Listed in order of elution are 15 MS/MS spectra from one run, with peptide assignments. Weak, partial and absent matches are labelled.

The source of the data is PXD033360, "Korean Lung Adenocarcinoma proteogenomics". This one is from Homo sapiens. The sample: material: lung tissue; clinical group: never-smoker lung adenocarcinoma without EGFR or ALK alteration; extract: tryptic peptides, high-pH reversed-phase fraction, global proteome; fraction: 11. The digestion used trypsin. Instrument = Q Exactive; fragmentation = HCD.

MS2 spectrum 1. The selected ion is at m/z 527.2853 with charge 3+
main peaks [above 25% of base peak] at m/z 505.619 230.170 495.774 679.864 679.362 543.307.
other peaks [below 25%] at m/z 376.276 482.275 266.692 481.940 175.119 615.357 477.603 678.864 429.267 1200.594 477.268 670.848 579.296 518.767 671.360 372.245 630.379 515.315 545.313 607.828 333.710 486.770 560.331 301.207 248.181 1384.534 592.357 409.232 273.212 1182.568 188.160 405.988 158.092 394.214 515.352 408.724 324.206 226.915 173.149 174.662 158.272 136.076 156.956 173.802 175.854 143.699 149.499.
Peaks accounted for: 230.170 tag ion, 266.692 y2²⁺, 273.212 a1, 301.207 b1, 324.206 y3²⁺, 372.245 b2, 376.276 y1, 429.267 b3, 505.619 parent-CH4SO³⁺, 515.315 a4, 515.352 y2-NH3, 543.307 b4, 630.379 y3-NH3, 671.360 b5
Proposed sequence: [TMT6plex]-AAGNQM[Oxidation]NDRK[TMT6plex] selected as M+1 (confidence 99%)

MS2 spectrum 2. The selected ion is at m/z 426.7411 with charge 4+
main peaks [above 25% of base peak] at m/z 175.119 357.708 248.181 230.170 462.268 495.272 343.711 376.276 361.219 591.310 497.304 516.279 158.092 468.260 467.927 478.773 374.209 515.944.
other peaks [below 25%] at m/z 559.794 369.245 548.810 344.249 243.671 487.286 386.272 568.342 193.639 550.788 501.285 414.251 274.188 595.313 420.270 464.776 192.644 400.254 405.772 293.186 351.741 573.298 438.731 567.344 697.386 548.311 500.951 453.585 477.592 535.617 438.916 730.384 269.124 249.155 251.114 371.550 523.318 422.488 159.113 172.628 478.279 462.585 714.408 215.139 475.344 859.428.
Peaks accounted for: 158.092 y1-NH3, 175.119 y1, 193.639 b1²⁺, 230.170 tag ion, 249.155 b2-NH3²⁺, 274.188 y2, 293.186 b3²⁺, 357.708 b4²⁺, 361.219 y3, 371.550 b7³⁺, 374.209 y6²⁺, 386.272 b1, 414.251 b5²⁺, 438.731 y7²⁺, 462.268 y4, 478.773 b6²⁺, 495.272 y8²⁺, 497.304 b2-NH3, 548.311 b7-NH3²⁺, 548.810 b7-NH3²⁺ iso1, 550.788 y9-H2O²⁺, 559.794 y9²⁺, 568.342 b3-NH3, 573.298 y5-H2O, 591.310 y5, 595.313 y10²⁺, 697.386 b4-NH3, 714.408 b4, 730.384 y6-NH3, 859.428 y7-NH3
Proposed sequence: [TMT6plex]-RQAEIERETSVR selected as M+1 (confidence 99%)

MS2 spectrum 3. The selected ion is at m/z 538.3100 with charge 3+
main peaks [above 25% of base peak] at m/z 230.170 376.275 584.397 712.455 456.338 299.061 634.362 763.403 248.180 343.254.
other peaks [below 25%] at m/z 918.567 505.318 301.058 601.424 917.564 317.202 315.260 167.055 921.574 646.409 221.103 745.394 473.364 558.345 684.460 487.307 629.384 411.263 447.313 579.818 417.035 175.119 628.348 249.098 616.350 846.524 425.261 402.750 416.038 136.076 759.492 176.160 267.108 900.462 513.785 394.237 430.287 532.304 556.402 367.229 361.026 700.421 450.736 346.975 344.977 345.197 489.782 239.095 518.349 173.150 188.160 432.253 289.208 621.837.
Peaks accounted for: 230.170 tag ion, 249.098 int(HE-H2O), 267.108 int(HE), 315.260 a1, 343.254 b1, 376.275 y1, 425.261 b5²⁺, 450.736 y5²⁺, 456.338 b2, 487.307 y2-H2O, 489.782 b6²⁺, 505.318 y2, 532.304 parent-NH3³⁺, 556.402 a3, 584.397 b3, 616.350 y3-H2O, 634.362 y3, 684.460 a4, 712.455 b4, 745.394 y4-H2O, 763.403 y4, 900.462 y5
Proposed sequence: [TMT6plex]-ILQQHEEEK[TMT6plex] selected as M+1 (confidence 99%)

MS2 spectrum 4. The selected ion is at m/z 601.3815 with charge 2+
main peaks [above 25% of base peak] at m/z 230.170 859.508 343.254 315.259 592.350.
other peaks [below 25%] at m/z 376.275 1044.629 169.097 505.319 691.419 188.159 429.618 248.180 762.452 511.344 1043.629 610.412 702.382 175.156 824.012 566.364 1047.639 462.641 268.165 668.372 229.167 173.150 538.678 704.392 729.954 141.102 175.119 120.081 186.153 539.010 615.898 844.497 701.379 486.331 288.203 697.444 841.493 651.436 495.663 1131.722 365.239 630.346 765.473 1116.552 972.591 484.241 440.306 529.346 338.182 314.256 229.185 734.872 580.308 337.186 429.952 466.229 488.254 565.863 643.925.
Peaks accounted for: 141.102 int(PA-CO), 169.097 int(PA), 230.170 tag ion, 268.165 int(PAV), 315.259 a1, 343.254 b1, 376.275 y1, 440.306 b2, 484.241 int(PAVSE), 505.319 y2, 511.344 b3, 592.350 y3, 610.412 b4, 691.419 y4, 697.444 b5, 762.452 y5, 841.493 y6-H2O, 859.508 y6
Proposed sequence: [TMT6plex]-LPAVSEK[TMT6plex] (confidence 99%)

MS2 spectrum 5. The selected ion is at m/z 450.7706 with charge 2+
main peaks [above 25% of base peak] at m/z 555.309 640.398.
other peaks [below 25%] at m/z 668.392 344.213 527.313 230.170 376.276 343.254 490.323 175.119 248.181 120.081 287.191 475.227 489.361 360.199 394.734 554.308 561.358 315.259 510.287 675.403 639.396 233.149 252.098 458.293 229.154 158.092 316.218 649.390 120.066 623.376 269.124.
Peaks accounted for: 120.066 y1, 230.170 tag ion, 233.149 y2, 269.124 int(GPN), 287.191 b1, 316.218 a2, 344.213 b2, 527.313 a4, 555.309 b4, 640.398 a5, 668.392 b5
Proposed sequence: [TMT6plex]-GGPNIIT (confidence 95%)

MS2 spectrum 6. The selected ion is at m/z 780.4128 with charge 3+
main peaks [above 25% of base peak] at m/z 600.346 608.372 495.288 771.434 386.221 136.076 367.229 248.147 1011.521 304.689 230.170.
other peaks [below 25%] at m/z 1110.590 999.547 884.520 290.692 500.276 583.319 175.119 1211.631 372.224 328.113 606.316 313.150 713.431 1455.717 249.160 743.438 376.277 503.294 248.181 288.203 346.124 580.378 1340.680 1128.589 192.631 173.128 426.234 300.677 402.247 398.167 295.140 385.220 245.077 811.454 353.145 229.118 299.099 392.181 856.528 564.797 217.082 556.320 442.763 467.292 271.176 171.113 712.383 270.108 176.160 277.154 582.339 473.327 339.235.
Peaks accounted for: 136.076 imm. Y, 175.119 y1, 217.082 int(DE-CO), 229.118 int(ID), 230.170 tag ion, 245.077 int(DE), 248.147 b2²⁺, 249.160 int(LY-CO), 271.176 y2-NH3, 277.154 int(LY), 288.203 y2, 295.140 int(PTN-H2O), 299.099 int(N[Ammonia-loss]SN), 300.677 y5²⁺, 304.689 b3²⁺, 313.150 int(PTN), 328.113 int(DET-H2O), 339.235 a1, 346.124 int(DET), 367.229 b1, 385.220 y3-NH3, 386.221 b4²⁺, 392.181 int(YID), 398.167 int(VN[Ammonia-loss]SN), 402.247 y3, 426.234 int(NIPT), 442.763 b5²⁺, 467.292 a2, 495.288 b2, 500.276 b6²⁺, 503.294 y4, 564.797 b7²⁺, 580.378 a3, 582.339 y5-H2O, 583.319 y5-NH3, 600.346 y5, 606.316 y11²⁺, 608.372 b3, 713.431 y6, 743.438 a4, 771.434 b4, 856.528 a5, 884.520 b5, 999.547 b6, 1011.521 y9, 1110.590 y10, 1128.589 b7, 1211.631 y11, 1340.680 y12, 1455.717 y13
Proposed sequence: [TMT6plex]-HQLYIDETVN[Ammonia-loss]SNIPTNLR (confidence 35%); else [TMT6plex]-HQLYIDETVNSN[Ammonia-loss]IPTNLR (confidence 35%); else none of these (confidence 30%)

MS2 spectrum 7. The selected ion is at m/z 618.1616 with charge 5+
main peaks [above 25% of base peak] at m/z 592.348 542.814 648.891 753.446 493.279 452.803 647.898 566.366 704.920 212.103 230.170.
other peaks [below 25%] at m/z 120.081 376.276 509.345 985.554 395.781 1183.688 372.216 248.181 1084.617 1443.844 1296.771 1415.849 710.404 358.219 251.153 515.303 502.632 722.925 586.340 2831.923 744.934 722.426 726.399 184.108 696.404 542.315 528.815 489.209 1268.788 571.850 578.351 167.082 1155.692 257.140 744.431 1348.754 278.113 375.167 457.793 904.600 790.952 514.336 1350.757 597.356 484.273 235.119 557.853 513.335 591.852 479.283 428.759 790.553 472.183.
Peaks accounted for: 120.081 imm. F, 184.108 int(PN-CO), 212.103 int(PN), 230.170 tag ion, 235.119 int(HP), 251.153 b2²⁺, 278.113 int(NY), 372.216 b4²⁺, 375.167 int(PNY), 376.276 y1, 395.781 y3²⁺, 428.759 b5²⁺, 452.803 y4²⁺, 484.273 b2-NH3, 489.209 int(PNYN), 493.279 b6²⁺, 502.632 y9³⁺, 509.345 y5²⁺, 542.814 b7²⁺, 557.853 y6-NH3²⁺, 566.366 y6²⁺, 592.348 b8²⁺, 597.356 b3-NH3, 647.898 y7²⁺, 648.891 b9²⁺, 696.404 y8-NH3²⁺, 704.920 y8²⁺, 722.426 b10²⁺, 722.925 b10²⁺ iso1, 726.399 b4-NH3, 744.934 y9-NH3²⁺, 753.446 y9²⁺, 790.553 y3, 790.952 b11²⁺, 904.600 y4, 985.554 b6, 1084.617 b7, 1155.692 a8, 1183.688 b8, 1296.771 b9, 1350.757 y19²⁺, 1415.849 a10, 1443.844 b10
Proposed sequence: [TMT6plex]-RDLEIEVVLFHPNYNINGK[TMT6plex]K[TMT6plex] selected as M+1 (confidence 99%)

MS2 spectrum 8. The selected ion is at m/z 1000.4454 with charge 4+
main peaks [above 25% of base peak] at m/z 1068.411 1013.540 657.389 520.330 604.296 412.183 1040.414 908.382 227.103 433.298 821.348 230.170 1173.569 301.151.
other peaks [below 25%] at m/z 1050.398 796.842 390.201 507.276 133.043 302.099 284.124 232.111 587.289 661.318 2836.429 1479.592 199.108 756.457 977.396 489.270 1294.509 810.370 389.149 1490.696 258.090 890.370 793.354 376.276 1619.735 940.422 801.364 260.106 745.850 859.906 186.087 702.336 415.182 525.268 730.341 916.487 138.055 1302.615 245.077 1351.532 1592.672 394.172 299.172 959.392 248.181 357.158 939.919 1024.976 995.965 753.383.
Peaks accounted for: 133.043 imm. C(cam), 186.087 int(GQ), 199.108 int(PE-CO), 227.103 int(PE), 230.170 tag ion, 232.111 int(C[Carbamidomethyl]V-CO), 245.077 int(DE), 258.090 int(C[Carbamidomethyl]P), 260.106 int(C[Carbamidomethyl]V), 284.124 int(PEG), 299.172 int(GQL), 302.099 int(DEG), 357.158 int(PC[Carbamidomethyl]V), 376.276 y1, 389.149 int(C[Carbamidomethyl]VE), 390.201 b1, 412.183 int(PEGQ), 415.182 int(LDEG), 433.298 y2, 489.270 b2, 507.276 y7²⁺, 520.330 y3, 525.268 int(PEGQL), 587.289 y8²⁺, 604.296 b3, 657.389 y4, 661.318 b4, 702.336 y10²⁺, 745.850 y11²⁺, 756.457 y5, 793.354 a5, 801.364 y12-H2O²⁺, 810.370 y12²⁺, 821.348 b5, 859.906 y13²⁺, 890.370 b6-H2O, 908.382 b6, 916.487 y6, 939.919 y14²⁺, 940.422 y14²⁺ iso1, 1013.540 y7, 1024.976 y16²⁺, 1040.414 a7, 1050.398 b7-H2O, 1068.411 b7, 1173.569 y8, 1294.509 b9, 1302.615 y9, 1351.532 b10, 1479.592 b11, 1490.696 y11, 1592.672 b12, 1619.735 y12
Proposed sequence: [TMT6plex]-C[Carbamidomethyl]VDGC[Carbamidomethyl]SC[Carbamidomethyl]PEGQLLDEGLC[Carbamidomethyl]VESTEC[Carbamidomethyl]PC[Carbamidomethyl]VHSGK[TMT6plex] selected as M+1 (confidence 99%)

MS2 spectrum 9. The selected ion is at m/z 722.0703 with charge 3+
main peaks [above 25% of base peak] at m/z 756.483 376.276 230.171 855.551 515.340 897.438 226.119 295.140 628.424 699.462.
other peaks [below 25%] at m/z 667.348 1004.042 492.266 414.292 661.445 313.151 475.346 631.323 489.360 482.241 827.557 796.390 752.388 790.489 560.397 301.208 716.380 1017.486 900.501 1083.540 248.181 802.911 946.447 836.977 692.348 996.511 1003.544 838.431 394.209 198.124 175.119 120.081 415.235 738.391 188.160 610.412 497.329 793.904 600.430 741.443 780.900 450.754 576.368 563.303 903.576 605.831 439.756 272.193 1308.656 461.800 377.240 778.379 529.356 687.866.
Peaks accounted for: 120.081 imm. F, 230.171 tag ion, 272.193 y3-NH3²⁺, 376.276 y1, 377.240 b1, 482.241 b6²⁺, 489.360 y2, 492.266 b2, 560.397 y3, 563.303 b3, 631.323 b9²⁺, 661.445 y4, 687.866 b10²⁺, 692.348 b4, 752.388 b11²⁺, 790.489 y5, 793.904 b12-H2O²⁺, 802.911 b12²⁺, 836.977 y13²⁺, 838.431 b13²⁺, 903.576 y6, 946.447 b6-NH3, 1017.486 b7-NH3
Proposed sequence: [TMT6plex]-FDAERDALNIETAIK[TMT6plex] (confidence 99%)

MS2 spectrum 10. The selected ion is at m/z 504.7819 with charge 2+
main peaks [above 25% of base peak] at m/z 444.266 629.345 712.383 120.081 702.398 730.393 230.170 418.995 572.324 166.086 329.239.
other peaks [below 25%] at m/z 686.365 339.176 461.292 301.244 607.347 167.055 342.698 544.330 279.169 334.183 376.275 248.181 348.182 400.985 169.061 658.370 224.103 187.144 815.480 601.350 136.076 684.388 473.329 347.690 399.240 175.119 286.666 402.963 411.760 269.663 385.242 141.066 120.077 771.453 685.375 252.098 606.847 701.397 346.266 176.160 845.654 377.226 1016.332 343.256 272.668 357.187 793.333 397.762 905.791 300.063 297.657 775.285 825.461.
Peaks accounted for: 120.081 imm. F, 166.086 y1, 230.170 tag ion, 279.169 y2, 301.244 a1, 329.239 b1, 444.266 b2, 544.330 a3, 572.324 b3, 601.350 a4, 629.345 b4, 702.398 a5, 712.383 b5-H2O, 730.393 b5, 825.461 b6-H2O
Proposed sequence: [TMT6plex]-VDQGTLF (confidence 98%)

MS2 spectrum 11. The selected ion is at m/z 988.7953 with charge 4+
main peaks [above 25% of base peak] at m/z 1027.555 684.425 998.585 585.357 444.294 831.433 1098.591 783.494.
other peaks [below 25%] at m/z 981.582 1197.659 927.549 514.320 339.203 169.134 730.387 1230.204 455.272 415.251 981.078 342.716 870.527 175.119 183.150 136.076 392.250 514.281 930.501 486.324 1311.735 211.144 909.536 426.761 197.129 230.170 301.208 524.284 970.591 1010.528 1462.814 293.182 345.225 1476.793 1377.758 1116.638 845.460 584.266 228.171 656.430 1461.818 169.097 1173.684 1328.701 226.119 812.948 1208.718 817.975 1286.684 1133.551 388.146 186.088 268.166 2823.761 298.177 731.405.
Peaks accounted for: 136.076 imm. Y, 169.097 int(AP), 169.134 int(PV-CO), 175.119 y1, 183.150 int(PL-CO), 186.088 int(QG), 197.129 int(PV), 211.144 int(PL), 226.119 int(GAP), 230.170 tag ion, 268.166 int(VAP), 298.177 int(PVT), 301.208 b1, 339.203 int(PLQ), 345.225 y3, 388.146 int(TGND), 415.251 b2, 444.294 y4, 486.324 a3, 514.281 y10²⁺, 514.320 b3, 524.284 int(PLQGQ), 584.266 int(PVTGND), 585.357 b4, 656.430 a5, 684.425 b5, 730.387 y7, 783.494 b6, 831.433 y8, 870.527 b7, 909.536 b8-H2O, 927.549 b8, 930.501 y9, 970.591 a9, 981.078 b18²⁺, 981.582 b18²⁺ iso1, 998.585 b9, 1010.528 y10-NH3, 1027.555 y10, 1098.591 y11, 1116.638 b21²⁺, 1197.659 y12, 1208.718 b11, 1230.204 b23²⁺, 1311.735 b24²⁺, 1328.701 y13, 1476.793 y28²⁺
Proposed sequence: [TMT6plex]-ANVAVVSGAPLQGQLVARPSSINYMVAPVTGNDVGIR selected as M+2 (confidence 99%)

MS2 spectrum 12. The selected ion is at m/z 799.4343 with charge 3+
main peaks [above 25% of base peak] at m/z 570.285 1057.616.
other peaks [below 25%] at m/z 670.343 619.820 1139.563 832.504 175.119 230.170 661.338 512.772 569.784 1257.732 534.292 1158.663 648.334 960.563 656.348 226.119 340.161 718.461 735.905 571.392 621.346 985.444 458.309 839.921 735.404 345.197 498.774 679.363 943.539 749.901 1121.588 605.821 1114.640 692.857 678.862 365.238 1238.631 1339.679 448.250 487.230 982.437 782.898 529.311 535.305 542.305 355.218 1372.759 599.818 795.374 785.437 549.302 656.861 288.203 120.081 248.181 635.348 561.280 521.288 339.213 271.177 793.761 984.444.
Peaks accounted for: 120.081 imm. F, 175.119 y1, 230.170 tag ion, 345.197 b1, 448.250 a2, 529.311 y9²⁺, 793.761 parent-NH3³⁺, 1057.616 y9, 1139.563 b8, 1158.663 y10, 1238.631 b9, 1257.732 y11, 1339.679 b10
Proposed sequence: [TMT6plex]-N[Deamidated]MNSTLTFVTLSGELRARR (confidence 50%); else none of these (confidence 50%)

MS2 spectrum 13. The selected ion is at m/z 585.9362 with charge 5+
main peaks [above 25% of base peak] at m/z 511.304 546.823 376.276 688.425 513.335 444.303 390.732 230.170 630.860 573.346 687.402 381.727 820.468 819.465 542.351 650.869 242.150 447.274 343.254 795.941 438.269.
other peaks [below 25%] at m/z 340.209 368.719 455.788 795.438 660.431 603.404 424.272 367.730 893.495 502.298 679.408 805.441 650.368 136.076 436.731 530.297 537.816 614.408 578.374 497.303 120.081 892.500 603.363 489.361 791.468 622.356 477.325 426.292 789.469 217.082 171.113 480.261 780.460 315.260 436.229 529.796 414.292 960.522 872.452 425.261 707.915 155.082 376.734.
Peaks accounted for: 217.082 int(SE), 230.170 tag ion, 242.150 int(LQ), 315.260 a1, 340.209 b4²⁺, 343.254 b1, 376.276 y1, 381.727 b5-H2O²⁺, 390.732 b5²⁺, 414.292 b2, 438.269 b6-H2O²⁺, 447.274 b6²⁺, 480.261 int(QHTL), 489.361 y2, 502.298 b7-H2O²⁺, 511.304 b7²⁺, 537.816 b8-H2O²⁺, 542.351 b3, 546.823 b8²⁺, 573.346 y8²⁺, 603.363 b9²⁺, 603.404 y3, 630.860 y9²⁺, 679.408 b4, 687.402 y10²⁺, 780.460 b5, 789.469 y5, 795.438 y12²⁺, 795.941 y12²⁺ iso1
Proposed sequence: [TMT6plex]-LAQHTLQALQSELDSLRADNIK[TMT6plex] selected as M+3 (confidence 99%)

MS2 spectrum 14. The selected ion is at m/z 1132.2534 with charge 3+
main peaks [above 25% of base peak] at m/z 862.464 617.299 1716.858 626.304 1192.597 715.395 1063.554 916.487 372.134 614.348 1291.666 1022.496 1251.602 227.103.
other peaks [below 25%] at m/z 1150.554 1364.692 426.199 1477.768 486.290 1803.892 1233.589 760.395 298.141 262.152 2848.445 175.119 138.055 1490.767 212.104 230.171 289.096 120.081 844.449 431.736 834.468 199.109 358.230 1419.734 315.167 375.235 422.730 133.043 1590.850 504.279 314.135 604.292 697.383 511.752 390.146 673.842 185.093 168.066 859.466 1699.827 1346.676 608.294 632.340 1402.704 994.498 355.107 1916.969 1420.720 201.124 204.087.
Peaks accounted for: 120.081 imm. F, 133.043 imm. C(cam), 175.119 y1, 185.093 int(SP), 199.109 int(PE-CO), 201.124 int(LS), 227.103 int(PE), 230.171 tag ion, 262.152 y2, 289.096 int(C[Carbamidomethyl]Q), 298.141 int(PEA), 314.135 int(SPE), 358.230 b1, 372.134 int(C[Carbamidomethyl]QT-H2O), 375.235 y3, 390.146 int(C[Carbamidomethyl]QT), 426.199 int(PEAQ), 486.290 b2, 504.279 y4, 614.348 b3, 632.340 y5, 697.383 b4-H2O, 715.395 b4, 760.395 y6, 834.468 a5, 844.449 b5-H2O, 859.466 y7, 862.464 b5, 916.487 y8, 994.498 a6, 1022.496 b6, 1063.554 y9, 1150.554 b7, 1192.597 y10, 1233.589 b8-H2O, 1251.602 b8, 1291.666 y11, 1346.676 b9-H2O, 1364.692 b9, 1402.704 y12-NH3, 1419.734 y12, 1477.768 b10, 1490.767 y13, 1590.850 b11, 1699.827 y15-NH3, 1716.858 y15, 1803.892 y16, 1916.969 y17
Proposed sequence: [TMT6plex]-QQQTFC[Carbamidomethyl]QTLLLSPEAQVEFGVQQEISR selected as M+1 (confidence 99%)

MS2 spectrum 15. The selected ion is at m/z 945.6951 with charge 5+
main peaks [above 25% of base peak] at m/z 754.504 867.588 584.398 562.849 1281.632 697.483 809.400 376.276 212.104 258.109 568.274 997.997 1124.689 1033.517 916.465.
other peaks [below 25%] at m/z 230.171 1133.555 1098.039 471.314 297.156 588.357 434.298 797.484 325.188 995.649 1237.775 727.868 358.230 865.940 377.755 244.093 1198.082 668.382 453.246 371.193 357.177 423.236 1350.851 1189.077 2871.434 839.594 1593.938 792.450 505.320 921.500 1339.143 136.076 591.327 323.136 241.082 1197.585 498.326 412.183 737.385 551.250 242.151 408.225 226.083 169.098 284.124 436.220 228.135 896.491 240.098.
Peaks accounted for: 136.076 imm. Y, 169.098 int(PA), 212.104 int(PN), 226.083 int(NE-H2O), 228.135 int(LN), 230.171 tag ion, 240.098 int(QE-H2O), 242.151 int(IQ), 244.093 int(NE), 258.109 int(QE), 284.124 int(DPA), 297.156 int(PAQ), 325.188 int(PNI), 357.177 int(LNE), 358.230 b1, 371.193 int(IQE), 376.276 y1, 412.183 int(QDPA), 453.246 int(PNIQ), 471.314 b2, 505.320 y2, 568.274 int(PNIQD), 584.398 b3, 668.382 y3, 697.483 b4, 727.868 y9²⁺, 754.504 b5, 809.400 y10²⁺, 839.594 a6, 865.940 y11²⁺, 867.588 b6, 896.491 y5, 916.465 y12²⁺, 995.649 b7, 997.997 y13²⁺, 1033.517 y14²⁺, 1098.039 y15²⁺, 1124.689 b8, 1133.555 y16²⁺, 1189.077 y17-NH3²⁺, 1197.585 y17²⁺, 1198.082 y17²⁺ iso1, 1237.775 b9, 1281.632 y19²⁺, 1339.143 y20²⁺, 1350.851 b10, 1593.938 b12
Proposed sequence: [TMT6plex]-QILLGIQELLNEPNIQDPAQAEAYTIYC[Carbamidomethyl]QNRVEYEK[TMT6plex] selected as M+2 (confidence 80%); else [TMT6plex]-QILLGIQELLNEPN[Deamidated]IQDPAQAEAYTIYC[Carbamidomethyl]QNRVEYEK[TMT6plex] selected as M+1 (confidence 15%)